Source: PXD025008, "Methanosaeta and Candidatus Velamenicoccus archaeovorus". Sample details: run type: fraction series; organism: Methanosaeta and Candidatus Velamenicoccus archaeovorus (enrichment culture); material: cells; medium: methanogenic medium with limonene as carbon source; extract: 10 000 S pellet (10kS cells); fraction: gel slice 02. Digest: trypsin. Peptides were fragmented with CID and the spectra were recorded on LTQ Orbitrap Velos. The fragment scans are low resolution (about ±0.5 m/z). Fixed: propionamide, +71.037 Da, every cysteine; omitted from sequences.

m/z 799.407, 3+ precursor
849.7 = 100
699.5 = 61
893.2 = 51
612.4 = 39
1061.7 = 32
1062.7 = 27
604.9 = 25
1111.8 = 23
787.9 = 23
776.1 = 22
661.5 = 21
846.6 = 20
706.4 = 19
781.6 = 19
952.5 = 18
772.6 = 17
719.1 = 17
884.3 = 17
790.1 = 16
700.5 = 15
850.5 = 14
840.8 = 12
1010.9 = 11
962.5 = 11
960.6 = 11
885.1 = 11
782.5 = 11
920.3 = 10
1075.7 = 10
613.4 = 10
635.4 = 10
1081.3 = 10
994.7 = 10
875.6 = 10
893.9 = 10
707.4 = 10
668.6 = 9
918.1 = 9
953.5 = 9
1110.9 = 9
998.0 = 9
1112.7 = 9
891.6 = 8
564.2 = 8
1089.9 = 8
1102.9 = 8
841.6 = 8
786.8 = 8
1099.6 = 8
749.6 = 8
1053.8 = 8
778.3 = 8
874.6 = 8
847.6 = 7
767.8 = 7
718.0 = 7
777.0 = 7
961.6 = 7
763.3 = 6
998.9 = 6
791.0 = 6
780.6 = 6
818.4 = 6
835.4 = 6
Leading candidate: AM[+15.9949]VYRPDIVM[+15.9949]LDNFSPLQVR
Confidence: almost certain, 99%
Elemental formula: C106H170N28O31S2; Theoretical neutral mass: 2395.2028 Da; Backbone bonds with an ion: 11 of 19; Stretches of unproven order: A1-M2, V3-I8, P16-L17, Q18-V19
Interpreted peaks:
604.9	b10++
612.4	y5
613.4	y5 M+1
661.5	b11++
668.6	y11++
699.5	y6
700.5	y6 M+1
706.4	a6
718.0	y12++
719.1	b12++
776.1	b13++ or y19+++
846.6	y7
847.6	y7 M+1
849.7	b14++
893.2	b15++
960.6	y8
961.6	y8 M+1
962.5	b8
998.0	b17++
1061.7	b9
1062.7	b9 M+1
1075.7	y9
1089.9	y18++
1111.8	b19++